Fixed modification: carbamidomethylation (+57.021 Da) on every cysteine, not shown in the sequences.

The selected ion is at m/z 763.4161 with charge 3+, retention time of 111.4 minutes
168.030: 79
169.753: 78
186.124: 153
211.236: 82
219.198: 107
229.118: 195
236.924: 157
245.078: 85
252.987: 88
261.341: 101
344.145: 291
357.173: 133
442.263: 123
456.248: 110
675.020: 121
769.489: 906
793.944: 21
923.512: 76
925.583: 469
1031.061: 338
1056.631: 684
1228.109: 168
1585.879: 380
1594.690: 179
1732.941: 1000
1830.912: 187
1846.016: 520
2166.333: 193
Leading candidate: VEDVLFAMVKEVEGRPAASLK, 90%
Modified residues: none | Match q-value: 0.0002 | Measured neutral mass: 2287.226 Da | Order not fixed by the main ion series: V1-E2, A7-K21
Matched peaks:
* 229.118 = b2
* 344.145 = b3
* 456.248 = y9-NH3^2
* 923.512 = y17^2
* 1585.879 = y15
* 1732.941 = y16
* 1846.016 = y17

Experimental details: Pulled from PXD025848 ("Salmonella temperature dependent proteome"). Species sampled: Salmonella enterica subsp. enterica serovar Typhimurium str. 14028S. The study examines how Salmonella Typhimurium adapts its proteome to growth outside the host, combining nutrient-rich (LB) or minimal (PCN) medium with growth temperatures from 8 °C to 37 °C. Whole-cell lysates of wild-type cultures at late-log phase were analysed by label-free quantification, with three biological replicates per condition. Each lower temperature was compared with 37 °C in the same medium. The digesting enzyme was trypsin. Mass spectrometer used: Q Exactive.